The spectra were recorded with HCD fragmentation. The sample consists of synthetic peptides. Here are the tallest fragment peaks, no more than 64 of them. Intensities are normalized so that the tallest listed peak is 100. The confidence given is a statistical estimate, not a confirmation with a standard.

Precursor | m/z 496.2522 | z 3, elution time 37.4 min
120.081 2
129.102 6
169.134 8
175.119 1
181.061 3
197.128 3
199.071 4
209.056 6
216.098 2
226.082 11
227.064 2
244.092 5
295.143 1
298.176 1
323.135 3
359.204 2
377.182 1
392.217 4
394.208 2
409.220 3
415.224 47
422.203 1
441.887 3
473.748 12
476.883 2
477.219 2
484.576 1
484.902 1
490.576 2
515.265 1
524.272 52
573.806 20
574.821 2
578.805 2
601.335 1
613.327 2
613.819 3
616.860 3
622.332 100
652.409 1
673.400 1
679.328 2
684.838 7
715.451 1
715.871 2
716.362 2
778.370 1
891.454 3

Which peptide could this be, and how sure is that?
1) ENPVTYTFRGFR (0.99)

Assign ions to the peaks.
622.33 y10 2+, 524.27 y8 2+, 415.22 y10 3+, 573.81 y9 2+, 473.75 y7 2+, 226.08 b2-H2O, 169.13 int. PV-CO, 244.09 b2, 392.22 y6 2+, 613.82 y10-NH3 2+, 197.13 int. PV, 323.14 b3-H2O, 216.10 a2, 227.06 b2-NH3, 120.08 imm F, 490.58 prec-NH3 3+, 613.33 y10-H2O 2+, 175.12 y1, 515.27 y8-H2O 2+, 422.20 b4-H2O, 298.18 int. PVT